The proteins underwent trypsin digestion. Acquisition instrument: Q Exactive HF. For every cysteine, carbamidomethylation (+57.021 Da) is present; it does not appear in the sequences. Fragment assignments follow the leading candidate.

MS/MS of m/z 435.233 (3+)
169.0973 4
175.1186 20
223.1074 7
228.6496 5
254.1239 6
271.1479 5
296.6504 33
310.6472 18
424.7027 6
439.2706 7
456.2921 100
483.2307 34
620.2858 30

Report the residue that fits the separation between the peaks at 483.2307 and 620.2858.
Spacing 137.0551 -> histidine (H), residue mass 137.0589.

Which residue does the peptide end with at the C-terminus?
The residue is arginine (R).

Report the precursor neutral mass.
The neutral mass is 1302.677 Da, from (m/z − 1.00728) × 3.

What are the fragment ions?
175.1186 = y1, 456.2921 = y4, 228.6496 = y4^2, 271.1479 = b2, 483.2307 = b4, 620.2858 = b5, 310.6472 = b5^2, 424.7027 = b7^2, 254.1239 = b2-NH3, 169.0973 = PA internal

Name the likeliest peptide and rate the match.
NRPDHIDPALR
Assignment confidence: 0.99

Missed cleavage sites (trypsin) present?
Zero.